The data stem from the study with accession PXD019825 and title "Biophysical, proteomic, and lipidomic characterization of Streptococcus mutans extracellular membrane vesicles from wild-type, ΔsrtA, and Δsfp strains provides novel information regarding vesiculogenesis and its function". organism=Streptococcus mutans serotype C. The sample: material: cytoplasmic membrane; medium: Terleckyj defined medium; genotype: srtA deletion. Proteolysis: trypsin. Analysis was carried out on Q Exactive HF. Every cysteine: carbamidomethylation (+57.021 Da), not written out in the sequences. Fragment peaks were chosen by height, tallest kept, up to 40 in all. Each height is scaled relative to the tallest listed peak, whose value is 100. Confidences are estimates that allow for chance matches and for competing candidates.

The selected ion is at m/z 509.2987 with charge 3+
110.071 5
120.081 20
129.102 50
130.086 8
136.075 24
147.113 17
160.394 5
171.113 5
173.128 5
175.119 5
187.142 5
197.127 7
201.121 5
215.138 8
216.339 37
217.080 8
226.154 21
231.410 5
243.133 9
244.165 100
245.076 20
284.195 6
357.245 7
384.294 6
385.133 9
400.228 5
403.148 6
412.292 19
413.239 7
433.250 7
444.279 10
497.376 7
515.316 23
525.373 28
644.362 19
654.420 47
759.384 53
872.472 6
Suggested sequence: KIAVLEIDEASLPK
ID confidence: confident
Modifications: none | Share of listed intensity explained: 79% | Protein: Lipid II isoglutaminyl synthase (glutamine-hydrolyzing) subunit MurT (murT, A0AAX1K405) | Protein positions: 105-118 | Species: Streptococcus mutans | Neutral mass: 1524.874 Da | Stretches of unproven order: K1-V4
Peak annotations: 129.102 y1-H2O+, 130.086 y1-NH3+, 147.113 y1+, 171.113 int. AV, 173.128 int. SL-CO, 201.121 int. SL, 215.138 int. LE-CO, 217.080 int. DE-CO, 226.154 y2-H2O+, 243.133 int. LE, 244.165 y2+, 245.076 int. DE, 284.195 int. IAV, 357.245 y3+, 384.294 a4+, 412.292 b4+, 413.239 int. AVLE, 433.250 b8-NH3++, 444.279 y4+, 497.376 a5+, 515.316 y5+, 525.373 b5+, 644.362 y6+, 654.420 b6+, 759.384 y7+, 872.472 y8+